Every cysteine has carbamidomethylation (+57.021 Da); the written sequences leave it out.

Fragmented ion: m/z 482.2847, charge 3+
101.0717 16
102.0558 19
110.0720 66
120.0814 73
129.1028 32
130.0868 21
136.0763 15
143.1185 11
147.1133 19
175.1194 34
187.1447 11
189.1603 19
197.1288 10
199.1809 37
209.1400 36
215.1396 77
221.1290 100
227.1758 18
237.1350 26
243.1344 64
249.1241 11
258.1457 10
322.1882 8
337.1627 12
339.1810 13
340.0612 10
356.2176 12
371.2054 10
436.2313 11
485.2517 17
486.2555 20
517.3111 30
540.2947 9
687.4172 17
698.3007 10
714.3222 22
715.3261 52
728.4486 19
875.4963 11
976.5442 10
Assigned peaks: 147.11: y1 +K, 517.31: y3 +K(+114.04)Q, 687.42: y5 +GI, 875.50: y7 +ST, 976.54: y8 +T, 243.13: b2 +LE, 356.22: b3 +I, 129.10: y1-H2O, 130.09: y1-NH3, 258.15: y2-NH3, 215.14: a2, 101.07: imm Q, 102.06: imm E
Matches:
1. LEILTSTGIK(+114.04)QK (99%)
PTMs: a diglycine remnant of ubiquitin on K10
Formula: C63H113N17O21
Cleavages seen: 7 of 11
Protein's organism: Homo sapiens
Observed mass: 1443.832 Da
Stretches of unproven order: L1-E2, S6-T7, G8-I9, K10-Q11

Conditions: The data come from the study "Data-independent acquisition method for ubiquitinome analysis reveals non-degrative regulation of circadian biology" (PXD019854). Sample source (organism): Homo sapiens. Sample conditions: strain: U2OS; material: cells; treatment: MG132 (proteasome inhibitor); dose: 10 µM; time: 4 h; medium: DMEM with 10% fetal bovine serum; extract: diGly (K-ε-GG) antibody enrichment; fraction: pool P1. Enzyme used for proteolysis: trypsin. The measurements used Q Exactive as the mass spectrometer and HCD for fragmentation.